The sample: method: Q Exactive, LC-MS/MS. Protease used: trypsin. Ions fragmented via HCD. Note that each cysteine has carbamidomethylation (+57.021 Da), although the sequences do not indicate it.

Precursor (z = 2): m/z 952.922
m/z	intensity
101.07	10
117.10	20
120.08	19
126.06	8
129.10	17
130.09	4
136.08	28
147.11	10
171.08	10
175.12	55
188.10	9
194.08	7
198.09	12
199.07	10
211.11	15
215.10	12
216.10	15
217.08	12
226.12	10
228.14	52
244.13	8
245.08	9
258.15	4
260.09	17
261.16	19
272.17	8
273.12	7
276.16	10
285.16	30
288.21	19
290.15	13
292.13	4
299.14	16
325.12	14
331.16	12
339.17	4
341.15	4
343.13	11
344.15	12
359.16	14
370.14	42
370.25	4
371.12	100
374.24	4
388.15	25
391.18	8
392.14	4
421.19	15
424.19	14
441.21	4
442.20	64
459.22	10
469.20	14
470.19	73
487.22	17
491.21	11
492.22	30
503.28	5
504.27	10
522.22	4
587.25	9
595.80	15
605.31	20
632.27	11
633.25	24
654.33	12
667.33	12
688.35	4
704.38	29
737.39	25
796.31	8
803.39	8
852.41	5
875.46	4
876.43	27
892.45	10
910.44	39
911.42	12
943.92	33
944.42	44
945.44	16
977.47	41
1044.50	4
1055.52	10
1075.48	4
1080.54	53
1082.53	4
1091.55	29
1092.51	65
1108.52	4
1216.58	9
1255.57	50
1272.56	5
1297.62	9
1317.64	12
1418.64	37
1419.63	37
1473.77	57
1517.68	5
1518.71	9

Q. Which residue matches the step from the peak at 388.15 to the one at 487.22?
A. Spacing 99.07 -> valine (V), residue mass 99.07.

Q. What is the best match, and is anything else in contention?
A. QSGDVYYN(+0.98)TGDVLAMDR - almost certain, 99%

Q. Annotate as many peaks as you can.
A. b4-17 (371.12), b5-17 (470.19), y10 (1092.51), y1 (175.12), y11 (1255.57), prec-17(2+) (944.42), b4-18 (370.14), y9 (977.47), y12 isotope (1419.63), y12 (1418.64), prec-18(2+) (943.92), y4 (492.22), y6 (704.38), imm Y (136.08), y8 (876.43), b4 (388.15), b6-17 (633.25), y5 (605.31), b5 (487.22), internal SGD (260.09), b2 (216.10), y3 (421.19), internal SGDV (359.16), b5-18 (469.20), y2 (290.15), internal DV (215.10), b2-18 (198.09), internal N(+0.98)T (217.08), b6-18 (632.27), a1 (101.07), b2-17 (199.07), a5 (459.22), a2 (188.10), b7-17 (796.31), b3 (273.12), y10-17 (1075.48)